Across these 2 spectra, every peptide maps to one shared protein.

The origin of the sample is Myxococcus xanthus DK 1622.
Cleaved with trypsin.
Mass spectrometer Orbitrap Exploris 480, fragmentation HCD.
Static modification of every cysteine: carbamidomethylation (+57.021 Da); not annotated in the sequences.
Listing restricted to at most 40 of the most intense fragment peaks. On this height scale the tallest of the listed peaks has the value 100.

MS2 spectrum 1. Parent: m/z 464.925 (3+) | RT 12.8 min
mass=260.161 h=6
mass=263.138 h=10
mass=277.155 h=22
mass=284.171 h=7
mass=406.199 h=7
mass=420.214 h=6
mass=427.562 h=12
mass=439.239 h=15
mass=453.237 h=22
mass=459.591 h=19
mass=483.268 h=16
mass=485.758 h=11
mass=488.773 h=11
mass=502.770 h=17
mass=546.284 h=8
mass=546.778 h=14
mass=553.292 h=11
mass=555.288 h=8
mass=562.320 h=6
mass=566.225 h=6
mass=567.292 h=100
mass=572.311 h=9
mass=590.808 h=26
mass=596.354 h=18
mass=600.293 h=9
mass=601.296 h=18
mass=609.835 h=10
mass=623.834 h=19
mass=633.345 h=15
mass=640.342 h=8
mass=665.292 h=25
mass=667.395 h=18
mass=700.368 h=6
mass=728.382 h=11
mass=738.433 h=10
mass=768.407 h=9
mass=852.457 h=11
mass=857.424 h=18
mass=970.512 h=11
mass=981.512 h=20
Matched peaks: 590.808 is y(11)++; 981.512 is y(9); 623.834 is b(12)++; 596.354 is y(5); 667.395 is y(6); 483.268 is y(4); 546.778 is y(10)-NH3++; 852.457 is y(8); 738.433 is y(7); 555.288 is y(10)++; 546.284 is y(10)-H2O++; 640.342 is y(12)++; 284.171 is y(2)
Possible identities:
1. LVAQENAALAQHK - 0.99

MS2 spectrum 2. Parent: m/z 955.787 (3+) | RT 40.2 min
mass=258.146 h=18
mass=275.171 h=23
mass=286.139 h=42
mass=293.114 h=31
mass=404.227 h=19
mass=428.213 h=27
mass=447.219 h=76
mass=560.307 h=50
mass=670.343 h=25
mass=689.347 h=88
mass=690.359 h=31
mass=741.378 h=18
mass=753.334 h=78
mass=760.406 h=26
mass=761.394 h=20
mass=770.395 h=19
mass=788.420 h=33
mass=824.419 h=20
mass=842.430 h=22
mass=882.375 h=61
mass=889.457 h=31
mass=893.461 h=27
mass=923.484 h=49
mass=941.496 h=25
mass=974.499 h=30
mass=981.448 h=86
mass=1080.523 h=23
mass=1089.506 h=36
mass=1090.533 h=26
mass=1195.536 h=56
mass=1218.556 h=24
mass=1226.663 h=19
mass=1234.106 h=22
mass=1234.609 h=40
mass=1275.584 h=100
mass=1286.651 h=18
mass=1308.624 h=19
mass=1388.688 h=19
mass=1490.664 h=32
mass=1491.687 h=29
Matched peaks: 1275.584 is y(11); 689.347 is y(6); 447.219 is y(4); 560.307 is y(5); 923.484 is b(9)-H2O; 1089.506 is y(9); 788.420 is y(7); 1490.664 is y(13); 293.114 is internal YE; 974.499 is y(8); 428.213 is b(4); 670.343 is b(6); 941.496 is b(9); 1218.556 is y(10); 275.171 is y(2); 842.430 is b(8); 824.419 is b(8)-H2O; 770.395 is y(7)-H2O; 258.146 is y(2)-NH3; 1286.651 is b(12)-H2O; 741.378 is b(7)
Possible identities:
1. AQLDLEATVYEAASQGEDWVELGDQK - 0.99
Looks chimeric with: EGVITVEEAKGLETTLDVVEGMQFDR, 3+, precursor 955.81. Ions: 286.139 is b(3); 753.334 is y(6); 882.375 is y(7); 981.448 is y(8); 1195.536 is y(10); 1226.663 is b(12); 1308.624 is y(11)

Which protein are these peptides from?
ABC transporter, ATP-binding protein (MXAN_2407, Q1D9P6).

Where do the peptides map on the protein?
LVAQENAALAQHK (251-263), AQLDLEATVYEAASQGEDWVELGDQK (395-420).

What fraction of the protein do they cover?
Of the 642 residues in the protein, the peptides cover 39, or 6%.